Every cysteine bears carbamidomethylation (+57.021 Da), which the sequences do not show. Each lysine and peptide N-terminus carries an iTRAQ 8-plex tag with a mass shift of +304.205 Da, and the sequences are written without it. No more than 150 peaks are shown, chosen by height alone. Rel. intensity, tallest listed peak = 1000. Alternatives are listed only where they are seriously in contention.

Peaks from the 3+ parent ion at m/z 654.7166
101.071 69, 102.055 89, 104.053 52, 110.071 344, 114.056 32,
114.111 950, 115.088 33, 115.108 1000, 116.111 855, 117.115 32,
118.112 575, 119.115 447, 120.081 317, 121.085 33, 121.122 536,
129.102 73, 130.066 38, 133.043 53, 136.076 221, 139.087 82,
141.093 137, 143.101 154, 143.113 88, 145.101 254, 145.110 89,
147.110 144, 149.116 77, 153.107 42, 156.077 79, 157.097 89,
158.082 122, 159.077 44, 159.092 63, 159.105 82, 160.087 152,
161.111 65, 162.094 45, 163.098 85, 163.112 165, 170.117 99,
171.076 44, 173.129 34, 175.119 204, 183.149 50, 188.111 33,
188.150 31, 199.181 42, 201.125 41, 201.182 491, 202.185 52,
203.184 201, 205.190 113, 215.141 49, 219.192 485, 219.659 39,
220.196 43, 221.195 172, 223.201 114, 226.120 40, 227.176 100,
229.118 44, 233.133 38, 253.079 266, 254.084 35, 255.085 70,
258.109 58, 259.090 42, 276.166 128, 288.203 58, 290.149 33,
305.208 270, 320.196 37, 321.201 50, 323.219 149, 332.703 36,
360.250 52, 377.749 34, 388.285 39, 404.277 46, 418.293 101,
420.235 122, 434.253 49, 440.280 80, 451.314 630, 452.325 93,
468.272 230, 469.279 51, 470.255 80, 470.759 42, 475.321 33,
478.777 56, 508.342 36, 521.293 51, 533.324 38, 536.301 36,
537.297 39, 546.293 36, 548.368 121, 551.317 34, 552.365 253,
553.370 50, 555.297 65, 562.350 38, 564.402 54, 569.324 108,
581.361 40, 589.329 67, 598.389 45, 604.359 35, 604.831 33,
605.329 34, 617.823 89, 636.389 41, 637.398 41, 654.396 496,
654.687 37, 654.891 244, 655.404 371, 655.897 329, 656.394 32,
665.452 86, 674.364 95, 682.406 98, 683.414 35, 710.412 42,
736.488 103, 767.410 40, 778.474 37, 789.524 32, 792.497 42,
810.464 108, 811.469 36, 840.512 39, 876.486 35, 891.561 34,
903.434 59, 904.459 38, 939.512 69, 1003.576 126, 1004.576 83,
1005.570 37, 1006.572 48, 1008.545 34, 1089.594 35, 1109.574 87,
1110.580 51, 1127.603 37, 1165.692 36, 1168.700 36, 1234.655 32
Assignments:
451.314: y_1
552.365: y_2
665.452: y_3
736.488: y_4
468.272: b_1
569.324: b_2
682.406: b_3
810.464: b_4
939.512: b_5
1127.603: b_7
551.317: b_2-H2O
1008.545: b_6-H2O
1109.574: b_7-H2O
440.280: a_1
101.071: immonium Q
102.055: immonium E
136.076: immonium Y
114.111: reporter ion
115.108: reporter ion
116.111: reporter ion
117.115: reporter ion
118.112: reporter ion
119.115: reporter ion
121.122: reporter ion
469.279: b_1 13C
553.370: y_2 13C
683.414: b_3 13C
811.469: b_4 13C
1110.580: b_7-H2O 13C
Top candidate: YTLQESTVALTK
Confidence: secure, 99%
Could also be: none in contention
Mods: only the fixed ones
Calculated mass: 1961.1295 Da
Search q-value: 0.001
Order not shown by the fragments: S6-T7

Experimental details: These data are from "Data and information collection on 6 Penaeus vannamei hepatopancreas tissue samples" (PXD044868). Biological source: Penaeus vannamei. Recorded for this sample: material: hepatopancreas; treatment: white spot syndrome virus infection; time: 12 h post infection. Digestion: trypsin. Acquisition was done on Q Exactive HF.